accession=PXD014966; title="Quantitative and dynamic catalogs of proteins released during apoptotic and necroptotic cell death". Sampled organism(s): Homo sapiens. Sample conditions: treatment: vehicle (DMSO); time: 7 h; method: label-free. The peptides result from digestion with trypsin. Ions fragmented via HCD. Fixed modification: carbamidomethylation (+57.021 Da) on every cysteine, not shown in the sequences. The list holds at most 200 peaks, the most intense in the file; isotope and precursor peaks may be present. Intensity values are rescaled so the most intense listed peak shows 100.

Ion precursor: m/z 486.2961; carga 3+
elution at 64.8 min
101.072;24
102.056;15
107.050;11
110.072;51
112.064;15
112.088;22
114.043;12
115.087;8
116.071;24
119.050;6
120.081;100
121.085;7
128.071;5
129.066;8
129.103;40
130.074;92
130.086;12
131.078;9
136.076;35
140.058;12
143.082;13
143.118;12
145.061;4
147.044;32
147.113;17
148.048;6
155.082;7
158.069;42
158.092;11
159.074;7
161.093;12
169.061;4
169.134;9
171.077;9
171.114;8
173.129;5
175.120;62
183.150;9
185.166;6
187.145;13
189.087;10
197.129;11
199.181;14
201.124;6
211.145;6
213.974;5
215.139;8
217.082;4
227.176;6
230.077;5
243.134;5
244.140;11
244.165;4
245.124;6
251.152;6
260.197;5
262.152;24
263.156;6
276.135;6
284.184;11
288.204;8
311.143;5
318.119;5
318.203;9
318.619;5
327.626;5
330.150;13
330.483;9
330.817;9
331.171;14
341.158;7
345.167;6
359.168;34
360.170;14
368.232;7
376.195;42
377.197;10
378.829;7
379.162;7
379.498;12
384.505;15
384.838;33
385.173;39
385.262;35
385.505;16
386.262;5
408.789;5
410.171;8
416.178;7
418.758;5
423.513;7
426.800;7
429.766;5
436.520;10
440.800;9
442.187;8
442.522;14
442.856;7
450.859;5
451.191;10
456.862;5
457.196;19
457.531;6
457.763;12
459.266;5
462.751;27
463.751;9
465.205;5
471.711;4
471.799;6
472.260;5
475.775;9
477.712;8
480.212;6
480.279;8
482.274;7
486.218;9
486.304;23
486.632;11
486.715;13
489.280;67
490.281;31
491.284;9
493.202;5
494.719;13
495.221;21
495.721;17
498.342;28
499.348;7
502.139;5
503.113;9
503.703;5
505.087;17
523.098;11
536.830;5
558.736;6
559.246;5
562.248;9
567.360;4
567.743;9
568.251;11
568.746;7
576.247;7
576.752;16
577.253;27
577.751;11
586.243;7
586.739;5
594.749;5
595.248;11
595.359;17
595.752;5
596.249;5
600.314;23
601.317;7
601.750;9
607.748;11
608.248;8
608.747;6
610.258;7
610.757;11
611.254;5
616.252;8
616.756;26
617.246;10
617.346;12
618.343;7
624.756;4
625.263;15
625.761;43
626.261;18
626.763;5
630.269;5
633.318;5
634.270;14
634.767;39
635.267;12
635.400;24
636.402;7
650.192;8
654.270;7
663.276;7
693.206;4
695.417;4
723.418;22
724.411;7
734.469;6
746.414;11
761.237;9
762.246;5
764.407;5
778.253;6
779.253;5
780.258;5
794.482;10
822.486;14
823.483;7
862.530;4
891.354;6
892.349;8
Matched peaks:
175.120 → y1
288.204 → y2
385.262 → y3
498.342 → y4
635.400 → y5
318.203 → y5(2+)
734.469 → y6
862.530 → y7
482.274 → b4
595.359 → b5
723.418 → b6
822.486 → b7
480.279 → b8(2+)
158.092 → y1-NH3
368.232 → y3-NH3
567.360 → a5
101.072 → imm(Q)
110.072 → imm(H)
112.088 → imm(R-NH3)
386.262 → y3 13C
499.348 → y4 13C
636.402 → y5 13C
823.483 → b7 13C
Proposed sequence: LRDPLQVHLPLR, near certain, 99%
PTMs: none; Calculated monoisotopic mass: 1455.8674 Da; Error: -0.6 ppm; Explained intensity: 15%; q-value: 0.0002; Order taken from the database: L1-P4